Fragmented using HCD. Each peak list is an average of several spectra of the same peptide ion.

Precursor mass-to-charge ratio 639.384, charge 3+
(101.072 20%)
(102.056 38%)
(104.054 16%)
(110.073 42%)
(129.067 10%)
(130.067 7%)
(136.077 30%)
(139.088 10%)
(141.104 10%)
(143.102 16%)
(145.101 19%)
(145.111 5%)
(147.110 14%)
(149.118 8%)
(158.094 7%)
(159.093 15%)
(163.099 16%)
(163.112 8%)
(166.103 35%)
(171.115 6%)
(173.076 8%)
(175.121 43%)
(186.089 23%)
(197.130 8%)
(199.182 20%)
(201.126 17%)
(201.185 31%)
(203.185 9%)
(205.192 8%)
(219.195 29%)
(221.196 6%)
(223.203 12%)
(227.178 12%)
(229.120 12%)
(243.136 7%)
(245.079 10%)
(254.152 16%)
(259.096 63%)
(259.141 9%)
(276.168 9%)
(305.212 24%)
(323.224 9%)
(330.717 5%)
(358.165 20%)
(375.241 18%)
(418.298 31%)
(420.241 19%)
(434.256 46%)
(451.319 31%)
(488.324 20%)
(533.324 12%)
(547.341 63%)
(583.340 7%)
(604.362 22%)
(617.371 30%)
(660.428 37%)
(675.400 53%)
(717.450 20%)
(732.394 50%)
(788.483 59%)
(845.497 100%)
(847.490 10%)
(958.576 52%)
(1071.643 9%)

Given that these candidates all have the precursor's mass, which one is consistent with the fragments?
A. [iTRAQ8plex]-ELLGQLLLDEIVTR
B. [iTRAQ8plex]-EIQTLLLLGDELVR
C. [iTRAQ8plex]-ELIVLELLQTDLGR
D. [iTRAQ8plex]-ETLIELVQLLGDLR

A - [iTRAQ8plex]-ELLGQLLLDEIVTR.

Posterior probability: 99%
Explained peaks: 845.497 (b5+) | 547.341 (b2+) | 958.576 (b6+) | 732.394 (y6+) | 434.256 (b1+) | 175.121 (y1+) | 102.056 (imm E) | 660.428 (b3+) | 617.371 (y5+) | 305.212 (tag ion) | 717.450 (b4+) | 101.072 (imm Q) | 358.165 (int LDE) | 488.324 (y4+) | 375.241 (y3+) | 276.168 (y2+) | 259.141 (y2-NH3+) | 158.094 (y1-NH3+)